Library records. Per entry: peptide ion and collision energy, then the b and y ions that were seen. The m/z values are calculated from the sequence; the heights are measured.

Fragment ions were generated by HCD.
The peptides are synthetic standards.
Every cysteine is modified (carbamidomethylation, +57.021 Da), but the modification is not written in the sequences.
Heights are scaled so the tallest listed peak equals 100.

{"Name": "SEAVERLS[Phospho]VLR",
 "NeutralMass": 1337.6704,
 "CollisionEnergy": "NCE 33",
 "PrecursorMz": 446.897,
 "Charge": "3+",
 "moz": [175.119,217.082,288.119,288.203,387.271,476.752,526.287,561.805],
 "i": [67,100,16,16,12,10,17,24],
 "assignment": ["y1","b2","b3","y2","y3","y7^2","y8^2","y9^2"]}

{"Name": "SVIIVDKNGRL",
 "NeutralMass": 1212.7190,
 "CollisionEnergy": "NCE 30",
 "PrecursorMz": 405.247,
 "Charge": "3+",
 "moz": [132.102,187.108,294.185,300.192,345.224,351.698,401.233,457.775,459.267,514.317,563.851,587.362,702.389,801.458,914.542],
 "i": [26,45,16,5,8,20,81,73,35,51,4,44,80,100,12],
 "assignment": ["y1","b2","y5^2","b3","y3","y6^2","y7^2","y8^2","y4","y9^2","y10^2","y5","y6","y7","y8"]}

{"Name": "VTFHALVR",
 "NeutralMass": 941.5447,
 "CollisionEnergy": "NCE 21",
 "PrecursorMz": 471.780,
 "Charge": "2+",
 "moz": [175.119,201.123,274.187,298.187,371.722,387.271,422.245,458.309,485.251,556.288,595.367,669.372,742.436,768.440,843.484],
 "i": [12,25,4,38,100,10,66,37,13,7,41,4,43,6,9],
 "assignment": ["y1","b2","y2","y5^2","y6^2","y3","y7^2","y4","b4","b5","y5","b6","y6","b7","y7"]}

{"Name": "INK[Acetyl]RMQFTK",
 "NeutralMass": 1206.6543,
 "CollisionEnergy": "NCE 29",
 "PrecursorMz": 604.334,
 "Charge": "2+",
 "moz": [147.113,228.134,248.160,395.229,407.224,480.758,490.771,523.287,531.282,547.792,554.341,654.328,685.381,810.429,813.440,960.508,980.535,1061.556,1094.578],
 "i": [81,14,68,34,19,5,8,5,19,100,17,6,16,9,67,68,26,66,29],
 "assignment": ["y1","b2","y2","y3","b6^2","b7^2","y7^2","y4","b8^2","y8^2","b4","y5","b5","y6","b6","b7","y7","b8","y8"]}

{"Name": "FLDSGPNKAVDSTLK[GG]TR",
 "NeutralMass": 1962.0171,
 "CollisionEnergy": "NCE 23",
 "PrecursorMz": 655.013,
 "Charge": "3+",
 "moz": [175.119,261.160,276.167,316.198,376.187,410.238,463.219,465.738,467.751,518.305,520.240,572.785,616.301,631.389,666.825,722.399,732.436,750.910,794.426,819.468,844.436,851.940,894.960,908.482,930.468,934.495,1029.536,1144.563],
 "i": [4,18,7,4,8,6,4,5,6,17,3,9,2,16,4,9,7,18,21,11,3,100,4,9,7,22,5,4],
 "assignment": ["y1","b2","y2","y4^2","b3","y6^2","b4","b9^2","y7^2","y3","b5","b11^2","b12^2","y4","b13^2","y12^2","y5","y13^2","y14^2","y6","b15^2","y15^2","b16^2","y16^2","b9","y7","b10","b11"]}

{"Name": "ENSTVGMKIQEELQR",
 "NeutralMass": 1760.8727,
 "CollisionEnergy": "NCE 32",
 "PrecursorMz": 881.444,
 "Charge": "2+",
 "moz": [175.119,244.093,303.178,331.125,416.262,432.173,522.296,545.304,616.327,665.861,674.347,716.385,719.303,759.901,802.405,816.922,915.489,960.482,1043.584,1174.625,1231.646,1330.715,1431.762],
 "i": [14,11,7,4,14,7,7,18,14,14,18,11,4,25,50,14,64,7,46,18,100,18,7],
 "assignment": ["y1","b2","y2","b3","y3","b4","y8^2","y4","y10^2","y11^2","y5","y12^2","b7","y13^2","y6","y14^2","y7","b9","y8","y9","y10","y11","y12"]}

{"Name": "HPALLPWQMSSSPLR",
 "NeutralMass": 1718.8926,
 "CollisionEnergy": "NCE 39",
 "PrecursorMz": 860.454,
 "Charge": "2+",
 "moz": [175.119,235.119,306.156,385.256,419.240,472.288,532.324,559.320,646.352,777.392,905.451,1091.530,1188.583,1301.667,1414.751,1485.788,1582.841],
 "i": [21,91,10,9,15,7,7,4,6,13,12,11,100,19,19,14,7],
 "assignment": ["y1","b2","b3","y3","b4","y4","b5","y5","y6","y7","y8","y9","y10","y11","y12","y13","y14"]}

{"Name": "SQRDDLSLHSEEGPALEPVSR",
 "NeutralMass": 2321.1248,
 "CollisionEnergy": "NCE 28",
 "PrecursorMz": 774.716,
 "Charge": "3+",
 "moz": [175.119,216.098,262.151,361.219,372.199,401.688,434.748,458.272,487.226,526.760,570.276,587.315,602.253,634.797,699.318,700.399,704.347,715.337,727.829,760.889,771.436,776.355,802.369,804.405,811.874,860.947,868.489,915.453,918.460,925.510,932.937,975.974,1052.512,1054.553,1183.595,1268.587,1270.627,1397.629,1407.686,1454.651],
 "i": [8,3,3,1,3,2,10,56,5,57,44,23,23,45,79,17,37,9,67,3,10,10,23,4,18,6,63,100,2,85,21,3,12,44,28,3,60,3,3,5],
 "assignment": ["y1","b2","y2","y3","b3","b7^2","y8^2","y4","b4","b9^2","b10^2","y5","b5","b11^2","b12^2","y6","y13^2","b6","b13^2","y14^2","y7","b14^2","b7","y15^2","b15^2","y16^2","y8","b8","y17^2","y9","b17^2","y18^2","b9","y10","y11","b11","y12","b12","y13","b13"]}